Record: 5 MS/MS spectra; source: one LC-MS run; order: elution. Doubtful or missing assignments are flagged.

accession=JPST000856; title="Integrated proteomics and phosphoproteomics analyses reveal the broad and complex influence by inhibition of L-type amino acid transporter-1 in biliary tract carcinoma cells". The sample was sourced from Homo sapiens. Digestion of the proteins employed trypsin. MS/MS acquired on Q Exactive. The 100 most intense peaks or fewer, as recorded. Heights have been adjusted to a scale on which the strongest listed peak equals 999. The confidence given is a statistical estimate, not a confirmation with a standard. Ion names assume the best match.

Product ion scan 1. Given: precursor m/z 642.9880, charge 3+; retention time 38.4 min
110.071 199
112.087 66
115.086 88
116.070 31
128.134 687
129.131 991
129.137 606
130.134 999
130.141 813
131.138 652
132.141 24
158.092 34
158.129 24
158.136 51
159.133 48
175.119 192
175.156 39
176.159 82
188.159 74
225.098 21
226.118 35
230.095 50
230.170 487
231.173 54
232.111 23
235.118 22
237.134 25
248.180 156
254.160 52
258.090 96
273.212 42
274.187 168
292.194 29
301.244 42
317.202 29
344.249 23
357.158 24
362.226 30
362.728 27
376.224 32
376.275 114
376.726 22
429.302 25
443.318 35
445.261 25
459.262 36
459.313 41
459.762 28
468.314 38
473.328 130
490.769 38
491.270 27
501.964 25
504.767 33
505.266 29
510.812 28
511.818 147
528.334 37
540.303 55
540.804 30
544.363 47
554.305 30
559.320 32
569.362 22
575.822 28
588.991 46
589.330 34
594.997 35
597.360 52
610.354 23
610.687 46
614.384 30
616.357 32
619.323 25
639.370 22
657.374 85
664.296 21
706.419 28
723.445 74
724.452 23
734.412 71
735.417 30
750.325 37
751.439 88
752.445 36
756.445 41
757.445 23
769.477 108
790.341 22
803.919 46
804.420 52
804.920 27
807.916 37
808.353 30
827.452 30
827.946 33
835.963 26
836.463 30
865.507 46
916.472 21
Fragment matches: 376.28 -> y1 +K(tmt) | 614.38 -> b3 +(tmt)-VRE | 751.44 -> b4 +H | 376.22 -> b4^2 | 504.77 -> b6^2 +PC(cam) | 554.31 -> b7^2 +V | 459.31 -> y2-64 | 790.34 -> y10-18^2 | 468.31 -> b2-17 | 597.36 -> b3-17 | 734.41 -> b4-17 | 301.24 -> a1 | 723.45 -> a4 | 110.07 -> H immonium | 112.09 -> R-17 immonium | 230.17 -> tag ion | 128.13 -> tag reporter | 129.13 -> tag reporter | 129.14 -> tag reporter | 130.13 -> tag reporter | 130.14 -> tag reporter | 131.14 -> tag reporter | 132.14 -> tag reporter M+1 | 231.17 -> tag ion M+1 | 376.73 -> b4^2 M+1 | 505.27 -> b6^2 M+1 | 724.45 -> a4 M+1 | 735.42 -> b4-17 M+1 | 752.45 -> b4 M+1
Proposed sequence: (tmt)-VREHPC(cam)VES(ph)M(ox)K(tmt) isolated at M+1 - 0.70

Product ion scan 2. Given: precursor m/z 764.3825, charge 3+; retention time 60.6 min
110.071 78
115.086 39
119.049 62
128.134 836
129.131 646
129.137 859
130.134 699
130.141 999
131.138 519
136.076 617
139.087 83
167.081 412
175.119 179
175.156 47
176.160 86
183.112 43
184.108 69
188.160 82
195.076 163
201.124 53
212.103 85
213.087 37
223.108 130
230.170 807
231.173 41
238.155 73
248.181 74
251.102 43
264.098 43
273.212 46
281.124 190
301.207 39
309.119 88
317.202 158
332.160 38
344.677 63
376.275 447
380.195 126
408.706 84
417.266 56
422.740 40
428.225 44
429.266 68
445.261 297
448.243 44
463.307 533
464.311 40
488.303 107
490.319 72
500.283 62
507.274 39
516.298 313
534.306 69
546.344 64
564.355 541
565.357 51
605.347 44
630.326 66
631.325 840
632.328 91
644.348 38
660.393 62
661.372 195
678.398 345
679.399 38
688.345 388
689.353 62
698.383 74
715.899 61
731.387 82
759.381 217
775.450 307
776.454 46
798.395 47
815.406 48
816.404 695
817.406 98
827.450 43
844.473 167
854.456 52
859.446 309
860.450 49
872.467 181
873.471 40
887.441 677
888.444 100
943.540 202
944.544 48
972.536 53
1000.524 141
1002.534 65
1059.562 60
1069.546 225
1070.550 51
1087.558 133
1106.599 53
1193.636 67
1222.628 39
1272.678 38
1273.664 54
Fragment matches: 376.28 -> y1 +K(tmt) | 463.31 -> y2 +S | 564.36 -> y3 +T | 678.40 -> y4 +N | 775.45 -> y5 +P | 317.20 -> b1 +(tmt)-S | 445.26 -> b2 +Q | 516.30 -> b3 +A | 631.33 -> b4 +N(deam) | 688.35 -> b5 +G | 759.38 -> b6 +A | 816.40 -> b7 +G | 887.44 -> b8 +A | 1000.52 -> b9 +L | 546.34 -> y3-18 | 660.39 -> y4-18 | 661.37 -> y4-17 | 844.47 -> y6-18 | 422.74 -> y6-18^2 | 943.54 -> y7-18 | 1106.60 -> y8-18 | 1193.64 -> y9-98 | 798.40 -> b7-18 | 1069.55 -> b10-98 | 417.27 -> a2 | 488.30 -> a3 | 731.39 -> a6 | 859.45 -> a8 | 972.54 -> a9 | 184.11 -> int PN-28 | 212.10 -> int PN | 136.08 -> Y immonium | 230.17 -> tag ion | 128.13 -> tag reporter | 129.13 -> tag reporter | 129.14 -> tag reporter | 130.13 -> tag reporter | 130.14 -> tag reporter | 131.14 -> tag reporter | 231.17 -> tag ion M+1 | 464.31 -> y2 M+1 | 565.36 -> y3 M+1 | 632.33 -> b4 M+1 | 679.40 -> y4 M+1 | 689.35 -> b5 M+1 | 776.45 -> y5 M+1 | 817.41 -> b7 M+1 | 860.45 -> a8 M+1 | 888.44 -> b8 M+1 | 944.54 -> y7-18 M+1 | 1070.55 -> b10-98 M+1
Proposed sequence: (tmt)-SQAN(deam)GAGALS(ph)YVSPNTSK(tmt) - 0.90
Calculated mass: 2290.1248 Da; Backbone bonds with an ion: 14 of 17

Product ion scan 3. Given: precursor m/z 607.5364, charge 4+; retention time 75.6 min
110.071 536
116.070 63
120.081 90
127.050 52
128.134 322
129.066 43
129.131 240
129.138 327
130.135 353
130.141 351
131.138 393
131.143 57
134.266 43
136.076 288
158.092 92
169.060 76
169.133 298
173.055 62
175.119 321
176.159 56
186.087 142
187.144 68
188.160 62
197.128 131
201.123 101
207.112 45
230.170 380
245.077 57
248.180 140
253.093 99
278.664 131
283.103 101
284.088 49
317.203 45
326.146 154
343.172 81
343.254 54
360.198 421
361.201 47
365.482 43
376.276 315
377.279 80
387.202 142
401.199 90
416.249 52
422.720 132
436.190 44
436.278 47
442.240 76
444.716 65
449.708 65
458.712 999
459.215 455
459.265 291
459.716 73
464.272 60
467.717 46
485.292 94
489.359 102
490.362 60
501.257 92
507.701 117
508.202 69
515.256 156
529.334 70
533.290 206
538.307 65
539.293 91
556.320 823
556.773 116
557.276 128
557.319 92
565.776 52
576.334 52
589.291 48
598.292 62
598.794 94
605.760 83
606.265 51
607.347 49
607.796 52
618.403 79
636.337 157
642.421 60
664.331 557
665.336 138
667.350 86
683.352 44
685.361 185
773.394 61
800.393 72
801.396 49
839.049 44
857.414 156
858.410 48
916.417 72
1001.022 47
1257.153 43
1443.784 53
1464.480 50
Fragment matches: 175.12 -> y1 +R | 360.20 -> y3 +GQ | 459.27 -> y4 +V | 556.32 -> y5 +P | 278.66 -> y5^2 | 685.36 -> y6 +E | 800.39 -> y7 +D | 857.41 -> y8 +G | 317.20 -> b1 +(tmt)-S | 464.27 -> b2 +F | 507.70 -> b6^2 | 158.09 -> y1-17 | 343.17 -> y3-17 | 442.24 -> y4-17 | 539.29 -> y5-17 | 667.35 -> y6-18 | 533.29 -> b3-98 | 664.33 -> b4-98 | 401.20 -> b5-98^2 | 916.42 -> b6-98 | 458.71 -> b6-98^2 | 515.26 -> b7-98^2 | 565.78 -> b8-98^2 | 605.76 -> b8-18^2 | 436.28 -> a2 | 169.13 -> int PV-28 | 173.06 -> int GD | 186.09 -> int QG | 197.13 -> int PV | 245.08 -> int DE | 253.09 -> int HD | 110.07 -> H immonium | 120.08 -> F immonium | 230.17 -> tag ion | 128.13 -> tag reporter | 129.13 -> tag reporter | 129.14 -> tag reporter | 130.14 -> tag reporter | 130.14 -> tag reporter | 131.14 -> tag reporter | 131.14 -> tag reporter | 361.20 -> y3 M+1 | 459.22 -> b6-98^2 M+1 | 459.72 -> b6-98^2 M+2 | 508.20 -> b6^2 M+1 | 557.32 -> y5 M+1 | 606.27 -> b8-18^2 M+1 | 665.34 -> b4-98 M+1 | 801.40 -> y7 M+1
Proposed sequence: (tmt)-SFS(ph)MHDLTTIQGDEPVGQR - 0.99
Calculated mass: 2426.1140 Da; Backbone bonds with an ion: 10 of 18

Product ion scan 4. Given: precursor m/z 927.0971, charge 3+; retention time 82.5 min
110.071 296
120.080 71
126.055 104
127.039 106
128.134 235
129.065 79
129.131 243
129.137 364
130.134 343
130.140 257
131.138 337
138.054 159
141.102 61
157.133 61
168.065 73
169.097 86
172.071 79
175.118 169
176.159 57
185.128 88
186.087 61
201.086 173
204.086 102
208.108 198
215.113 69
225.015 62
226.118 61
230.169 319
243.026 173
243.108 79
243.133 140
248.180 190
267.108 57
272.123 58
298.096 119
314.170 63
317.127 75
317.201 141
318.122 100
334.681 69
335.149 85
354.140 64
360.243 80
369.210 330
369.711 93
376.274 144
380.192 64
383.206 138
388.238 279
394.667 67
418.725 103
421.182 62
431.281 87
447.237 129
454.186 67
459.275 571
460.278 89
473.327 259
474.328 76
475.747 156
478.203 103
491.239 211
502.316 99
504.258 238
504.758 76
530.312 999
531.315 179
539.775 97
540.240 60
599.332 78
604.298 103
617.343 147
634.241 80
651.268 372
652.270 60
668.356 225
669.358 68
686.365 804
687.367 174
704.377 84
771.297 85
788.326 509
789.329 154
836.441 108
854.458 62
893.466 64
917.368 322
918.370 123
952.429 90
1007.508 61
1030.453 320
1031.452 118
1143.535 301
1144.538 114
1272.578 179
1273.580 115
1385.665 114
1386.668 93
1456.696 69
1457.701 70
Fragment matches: 175.12 -> y1 +R | 335.15 -> y2 +C(cam) | 491.24 -> y4 +GV | 651.27 -> y5 +C(cam) | 788.33 -> y6 +H | 394.67 -> y6^2 | 917.37 -> y7 +E | 1030.45 -> y8 +L | 1143.54 -> y9 +L | 1272.58 -> y10 +E | 1385.67 -> y11 +L | 1456.70 -> y12 +A | 317.20 -> b1 +(tmt)-S | 388.24 -> b2 +A | 459.28 -> b3 +A | 530.31 -> b4 +A | 617.34 -> b5 +S | 952.43 -> b8 +S(ph)PA | 318.12 -> y2-17 | 634.24 -> y5-17 | 771.30 -> y6-17 | 599.33 -> b5-18 | 686.37 -> b6-98 | 854.46 -> b8-98 | 360.24 -> a2 | 431.28 -> a3 | 502.32 -> a4 | 129.07 -> int AG | 141.10 -> int PA-28 | 157.13 -> int AL-28 | 169.10 -> int PA | 172.07 -> int GGG | 185.13 -> int AL | 186.09 -> int AGG | 201.09 -> int AE | 226.12 -> int PAG | 243.11 -> int AGGG | 243.13 -> int LE | 267.11 -> int EH | 272.12 -> int AEA | 298.10 -> int HC(cam) | 314.17 -> int EAL | 317.13 -> int C(cam)GV | 380.19 -> int LEH | 454.19 -> int HC(cam)GV | 110.07 -> H immonium | 230.17 -> tag ion | 128.13 -> tag reporter | 129.13 -> tag reporter | 129.14 -> tag reporter | 130.13 -> tag reporter | 130.14 -> tag reporter | 131.14 -> tag reporter | 460.28 -> b3 M+1 | 531.32 -> b4 M+1 | 652.27 -> y5 M+1 | 687.37 -> b6-98 M+1 | 789.33 -> y6 M+1 | 918.37 -> y7 M+1 | 1031.45 -> y8 M+1 | 1144.54 -> y9 M+1 | 1273.58 -> y10 M+1 | 1386.67 -> y11 M+1 | 1457.70 -> y12 M+1
Proposed sequence: (tmt)-SAAASS(ph)PAGGGAEALELLEHC(cam)GVC(cam)R - 0.98
Calculated mass: 2778.2669 Da; Backbone bonds with an ion: 17 of 24

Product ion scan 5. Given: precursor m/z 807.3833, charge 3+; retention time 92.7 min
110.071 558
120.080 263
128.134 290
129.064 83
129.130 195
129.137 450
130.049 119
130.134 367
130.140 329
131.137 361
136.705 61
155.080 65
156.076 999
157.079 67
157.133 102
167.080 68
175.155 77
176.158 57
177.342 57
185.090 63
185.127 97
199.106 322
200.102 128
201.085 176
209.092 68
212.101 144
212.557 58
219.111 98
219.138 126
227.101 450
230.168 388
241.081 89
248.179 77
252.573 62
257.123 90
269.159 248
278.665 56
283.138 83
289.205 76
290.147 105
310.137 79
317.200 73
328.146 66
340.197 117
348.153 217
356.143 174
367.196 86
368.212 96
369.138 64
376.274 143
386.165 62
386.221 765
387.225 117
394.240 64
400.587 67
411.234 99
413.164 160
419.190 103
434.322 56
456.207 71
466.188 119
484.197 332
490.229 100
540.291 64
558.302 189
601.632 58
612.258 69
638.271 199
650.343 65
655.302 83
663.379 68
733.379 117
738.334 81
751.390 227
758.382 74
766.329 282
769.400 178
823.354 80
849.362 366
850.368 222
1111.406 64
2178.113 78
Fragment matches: 156.08 -> y1 +H | 269.16 -> y2 +L | 340.20 -> y3 +A | 411.23 -> y4 +A | 558.30 -> y5 +F | 758.38 -> y7 +AE | 317.20 -> b1 +(tmt)-S | 484.20 -> b2 +S(ph) | 638.27 -> b4 +PG | 766.33 -> b5 +Q | 386.22 -> b2-98 | 466.19 -> b2-18 | 540.29 -> b4-98 | 769.40 -> b6-98 | 849.36 -> b6-18 | 289.21 -> a1 | 456.21 -> a2 | 738.33 -> a5 | 129.06 -> int GA | 155.08 -> int PG | 157.13 -> int AL-28 | 185.13 -> int AL | 199.11 -> int TP | 200.10 -> int AQ | 201.09 -> int AE | 209.09 -> int PE-18 | 219.11 -> int FA | 227.10 -> int PE | 257.12 -> int GAQ | 283.14 -> int PGQ | 290.15 -> int FAA | 310.14 -> int TPE-18 | 328.15 -> int TPE | 348.15 -> int AEF | 356.14 -> int PEE | 386.17 -> int EGAQ | 413.16 -> int PEEG | 419.19 -> int AEFA | 612.26 -> int PEEGAQ | 110.07 -> H immonium | 120.08 -> F immonium | 230.17 -> tag ion | 128.13 -> tag reporter | 129.13 -> tag reporter | 129.14 -> tag reporter | 130.13 -> tag reporter | 130.14 -> tag reporter | 131.14 -> tag reporter | 157.08 -> y1 M+1 | 387.23 -> b2-98 M+1 | 850.37 -> b6-18 M+1
Proposed sequence: (tmt)-SS(ph)PGQTPEEGAQALAEFAALH - 0.98
Calculated mass: 2419.1260 Da; Backbone bonds with an ion: 10 of 20